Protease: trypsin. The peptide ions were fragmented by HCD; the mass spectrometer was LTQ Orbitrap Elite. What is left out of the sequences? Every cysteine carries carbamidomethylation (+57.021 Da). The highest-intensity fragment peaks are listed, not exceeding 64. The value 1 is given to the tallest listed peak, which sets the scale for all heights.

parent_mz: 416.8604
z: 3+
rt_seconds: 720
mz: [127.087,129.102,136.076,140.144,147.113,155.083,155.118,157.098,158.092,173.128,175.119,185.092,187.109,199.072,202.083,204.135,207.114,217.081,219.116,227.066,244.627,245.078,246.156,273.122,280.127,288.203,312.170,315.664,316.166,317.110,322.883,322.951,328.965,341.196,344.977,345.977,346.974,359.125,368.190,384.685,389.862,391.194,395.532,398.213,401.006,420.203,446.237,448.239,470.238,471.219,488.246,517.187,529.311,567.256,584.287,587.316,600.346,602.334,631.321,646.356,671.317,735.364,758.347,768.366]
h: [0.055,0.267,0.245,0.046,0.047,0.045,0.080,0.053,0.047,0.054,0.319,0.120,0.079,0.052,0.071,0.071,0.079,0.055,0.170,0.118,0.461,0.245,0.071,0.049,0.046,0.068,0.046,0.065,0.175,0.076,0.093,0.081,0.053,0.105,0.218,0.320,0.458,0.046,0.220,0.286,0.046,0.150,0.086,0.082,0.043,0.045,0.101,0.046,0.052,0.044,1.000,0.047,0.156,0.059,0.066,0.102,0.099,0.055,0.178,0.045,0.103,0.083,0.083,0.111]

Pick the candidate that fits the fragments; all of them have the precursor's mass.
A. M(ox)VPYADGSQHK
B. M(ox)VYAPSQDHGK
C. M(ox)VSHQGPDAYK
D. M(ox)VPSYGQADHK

Candidate B. b and y ions matched to peaks: 2 for A, 8 for B, 1 for C and 2 for D.

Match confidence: 0.99
Assigned peaks: 129.102 -> y1-H2O+; 136.076 -> imm(Y); 147.113 -> y1+; 187.109 -> y2-NH3+; 204.135 -> y2+; 219.116 -> a2+; 341.196 -> y3+; 384.685 -> y7++; 395.532 -> p-CH4SO+++; 420.203 -> y8++; 567.256 -> y5-NH3+; 584.287 -> y5+; 671.317 -> y6+; 768.366 -> y7+